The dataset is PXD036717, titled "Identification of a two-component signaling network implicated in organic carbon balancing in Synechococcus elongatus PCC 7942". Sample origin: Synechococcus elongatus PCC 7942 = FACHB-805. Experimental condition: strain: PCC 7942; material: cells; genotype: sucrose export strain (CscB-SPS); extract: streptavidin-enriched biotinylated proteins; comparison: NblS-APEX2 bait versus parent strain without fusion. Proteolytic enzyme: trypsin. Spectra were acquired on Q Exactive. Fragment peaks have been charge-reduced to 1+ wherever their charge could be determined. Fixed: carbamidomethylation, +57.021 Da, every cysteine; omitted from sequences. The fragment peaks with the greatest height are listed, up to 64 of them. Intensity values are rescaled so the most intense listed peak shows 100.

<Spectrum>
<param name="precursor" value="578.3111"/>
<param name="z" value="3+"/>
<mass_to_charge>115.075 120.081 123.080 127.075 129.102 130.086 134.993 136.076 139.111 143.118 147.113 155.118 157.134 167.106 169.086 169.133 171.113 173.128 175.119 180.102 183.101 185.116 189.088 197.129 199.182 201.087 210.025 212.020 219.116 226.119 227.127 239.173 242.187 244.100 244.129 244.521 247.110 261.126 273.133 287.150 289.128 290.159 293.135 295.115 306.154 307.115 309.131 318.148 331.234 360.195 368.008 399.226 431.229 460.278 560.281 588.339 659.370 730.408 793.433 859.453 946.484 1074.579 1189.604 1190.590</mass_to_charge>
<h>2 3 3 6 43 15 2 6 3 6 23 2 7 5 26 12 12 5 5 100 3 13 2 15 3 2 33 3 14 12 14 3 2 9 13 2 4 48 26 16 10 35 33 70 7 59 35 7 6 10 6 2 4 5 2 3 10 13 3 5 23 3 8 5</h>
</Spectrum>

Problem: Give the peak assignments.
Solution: y1 +K = 147.11, y3 +AL = 331.23, y4 +E = 460.28, y5 +Q = 588.34, y6 +A = 659.37, y7 +A = 730.41, y8 +E = 859.45, y9 +S = 946.48, y10 +K = 1074.58, y11 +D = 1189.60, b2 +IM[+15.9949] = 261.13, b3 +V = 360.20, b4 +A = 431.23, y1-18 = 129.10, y1-17 = 130.09, y2-18 = 242.19, b2-64 = 197.13, int. M[+15.9949]VA = 318.15, int. VAID = 399.23

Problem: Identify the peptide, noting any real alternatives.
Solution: IM[+15.9949]VAIDKSEAAQEALK - confident, 99%

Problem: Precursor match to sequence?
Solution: Calculated m/z: 578.3098; error: +2.2 ppm.

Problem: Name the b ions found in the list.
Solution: b2, b3 and b4.

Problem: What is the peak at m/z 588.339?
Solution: The peak at m/z 588.339 is assigned to y5, which represents the last 5 residues (QEALK), charge 1+.